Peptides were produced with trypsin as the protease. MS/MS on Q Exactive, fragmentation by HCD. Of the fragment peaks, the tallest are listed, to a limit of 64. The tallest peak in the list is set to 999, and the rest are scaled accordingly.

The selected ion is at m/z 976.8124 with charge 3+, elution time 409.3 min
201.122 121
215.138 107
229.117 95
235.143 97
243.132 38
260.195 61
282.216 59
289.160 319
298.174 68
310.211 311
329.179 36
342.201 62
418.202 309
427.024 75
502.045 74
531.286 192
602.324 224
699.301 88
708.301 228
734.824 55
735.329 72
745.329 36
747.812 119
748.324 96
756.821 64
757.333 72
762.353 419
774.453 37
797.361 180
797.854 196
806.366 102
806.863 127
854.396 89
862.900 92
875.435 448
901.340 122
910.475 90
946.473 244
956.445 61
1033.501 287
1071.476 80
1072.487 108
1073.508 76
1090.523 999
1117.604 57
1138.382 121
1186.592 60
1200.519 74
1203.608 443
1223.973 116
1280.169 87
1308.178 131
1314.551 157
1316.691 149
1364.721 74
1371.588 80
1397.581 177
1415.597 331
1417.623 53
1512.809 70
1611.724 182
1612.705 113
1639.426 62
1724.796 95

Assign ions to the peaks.
289.160 is y2, 418.202 is y3, 531.286 is y4, 602.324 is y5, 762.353 is y6, 875.435 is y7, 946.473 is y8, 1033.501 is y9, 1090.523 is y10, 1203.608 is y11, 1316.691 is y12, 1512.809 is y14, 229.117 is b2, 342.201 is b3, 956.445 is b8, 1071.476 is b9, 1200.519 is b10, 1612.705 is b14, 806.863 is b14^2+, 745.329 is y6-NH3, 1073.508 is y10-NH3, 1186.592 is y11-NH3, 748.324 is b13-H2O^2+, 797.854 is b14-H2O^2+, 854.396 is b15-H2O^2+, 201.122 is a2, 215.138 is internal LE-CO, 243.132 is internal LE, 298.174 is internal TPV, 310.211 is internal PVI, 329.179 is internal IGSA, 1072.487 is b9 M+1

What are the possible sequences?
DLLQEHGYDEDTPVIIGSALC[Carbamidomethyl]ALENR
Certainty: 0.90

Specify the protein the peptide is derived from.
Elongation factor Tu (TRIADDRAFT_63365, B3S4D9, Trichoplax adhaerens), residues 170 to 195.

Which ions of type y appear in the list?
y2, y3, y4, y5, y6, y7, y8, y9, y10, y11, y12 and y14.

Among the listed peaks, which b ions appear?
b2, b3, b8, b9, b10 and b14.

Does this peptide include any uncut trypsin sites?
Zero missed sites.